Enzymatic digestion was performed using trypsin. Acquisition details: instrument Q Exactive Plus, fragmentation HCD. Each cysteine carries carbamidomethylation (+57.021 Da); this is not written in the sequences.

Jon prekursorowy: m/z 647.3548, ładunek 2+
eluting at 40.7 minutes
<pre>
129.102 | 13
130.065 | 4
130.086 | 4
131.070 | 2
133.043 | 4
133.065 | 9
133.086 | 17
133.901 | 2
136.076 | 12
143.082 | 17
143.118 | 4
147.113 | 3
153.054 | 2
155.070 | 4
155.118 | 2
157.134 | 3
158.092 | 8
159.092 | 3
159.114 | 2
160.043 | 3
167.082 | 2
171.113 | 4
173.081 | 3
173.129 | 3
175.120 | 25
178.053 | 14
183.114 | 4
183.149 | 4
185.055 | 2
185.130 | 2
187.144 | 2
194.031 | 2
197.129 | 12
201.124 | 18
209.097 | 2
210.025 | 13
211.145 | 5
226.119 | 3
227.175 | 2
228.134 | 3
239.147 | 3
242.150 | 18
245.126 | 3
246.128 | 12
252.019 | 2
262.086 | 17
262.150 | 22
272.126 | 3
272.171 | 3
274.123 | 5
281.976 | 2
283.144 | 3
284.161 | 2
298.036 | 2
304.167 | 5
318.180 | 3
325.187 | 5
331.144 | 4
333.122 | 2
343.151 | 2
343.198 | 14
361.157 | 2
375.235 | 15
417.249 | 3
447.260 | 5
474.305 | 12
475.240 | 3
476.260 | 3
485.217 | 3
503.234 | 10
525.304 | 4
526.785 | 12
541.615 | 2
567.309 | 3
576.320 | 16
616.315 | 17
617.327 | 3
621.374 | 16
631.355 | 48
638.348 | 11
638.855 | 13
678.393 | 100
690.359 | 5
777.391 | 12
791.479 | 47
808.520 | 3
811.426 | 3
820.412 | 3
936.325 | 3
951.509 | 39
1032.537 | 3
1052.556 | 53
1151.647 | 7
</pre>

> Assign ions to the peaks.
175.120 [y1+]; 262.150 [y2+]; 375.235 [y3+]; 474.305 [y4+]; 621.374 [y5+]; 678.393 [y6+]; 791.479 [y7+]; 951.509 [y8+]; 476.260 [y8++]; 1052.556 [y9+]; 526.785 [y9++]; 576.320 [y10++]; 143.082 [b2+]; 242.150 [b3+]; 343.198 [b4+]; 503.234 [b5+]; 616.315 [b6+]; 820.412 [b8+]; 158.092 [y1-NH3+]; 245.126 [y2-NH3+]; 567.309 [y10-H2O++]; 325.187 [b4-H2O+]; 485.217 [b5-H2O+]; 638.348 [precursor-H2O++]; 143.118 [internal AV-CO]; 171.113 [internal AV]; 173.129 [internal VT-CO]; 183.114 [internal VT-H2O]; 201.124 [internal VT]; 246.128 [internal CI-CO]; 262.086 [internal TC]; 274.123 [internal CI]; 304.167 [internal GFV]; 318.180 [internal IGF]; 331.144 [internal CIG]; 361.157 [internal VTC]; 417.249 [internal IGFV]; 447.260 [internal FVLS]; 133.043 [Imm-C(cam)]; 638.855 [precursor-H2O++ isotope]

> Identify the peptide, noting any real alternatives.
AAVTCIGFVLSR
Estimated confidence: 99%

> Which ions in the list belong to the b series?
b2, b3, b4, b5, b6 and b8.